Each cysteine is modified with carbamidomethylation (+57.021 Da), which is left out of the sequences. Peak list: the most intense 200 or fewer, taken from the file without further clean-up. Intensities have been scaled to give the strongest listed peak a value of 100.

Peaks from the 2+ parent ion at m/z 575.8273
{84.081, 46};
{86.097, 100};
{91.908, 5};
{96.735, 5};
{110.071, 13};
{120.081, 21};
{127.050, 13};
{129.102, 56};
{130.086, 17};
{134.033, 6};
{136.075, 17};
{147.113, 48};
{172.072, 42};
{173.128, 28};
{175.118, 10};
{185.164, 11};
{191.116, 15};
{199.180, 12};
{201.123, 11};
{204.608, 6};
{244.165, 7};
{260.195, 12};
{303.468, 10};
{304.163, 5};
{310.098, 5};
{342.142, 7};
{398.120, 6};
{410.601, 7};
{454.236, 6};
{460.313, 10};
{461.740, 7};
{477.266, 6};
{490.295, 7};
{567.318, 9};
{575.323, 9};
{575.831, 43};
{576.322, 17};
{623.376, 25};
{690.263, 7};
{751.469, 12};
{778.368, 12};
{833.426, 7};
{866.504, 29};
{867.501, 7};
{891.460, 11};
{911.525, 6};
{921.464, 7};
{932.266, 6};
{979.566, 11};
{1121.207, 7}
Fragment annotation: 84.08 = Imm-K-NH3, 86.10 = Imm-L/I, 129.10 = y1-H2O, 130.09 = y1-NH3, 136.08 = Imm-Y, 147.11 = y1, 172.07 = b2, 173.13 = int. SL-CO, 201.12 = int. SL, 260.20 = y2, 460.31 = y4, 490.30 = y8 2+, 567.32 = p-NH3 2+, 623.38 = y5, 751.47 = y6, 778.37 = b7, 866.50 = y7, 867.50 = y7 iso1, 891.46 = b8, 979.57 = y8
Call: GNLDKYSLLK - near certain
Molecular formula: C52H87N13O16
Calculated monoisotopic mass: 1149.6394 Da
Error: +0.6 ppm
Matched intensity: 64%
Species: Bacillus atrophaeus
Precursor neutral mass: 1149.640 Da
Residues the ladder does not order: G1-N2

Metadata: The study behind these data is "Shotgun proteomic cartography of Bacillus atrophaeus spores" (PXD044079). The origin of the sample is Bacillus atrophaeus ATCC 9372. Sample details: strain: ATCC 9372; material: spores; extract: SDS-PAGE single band, trypsin digest. The proteins had been digested by trypsin. Spectra were acquired on Q Exactive HF.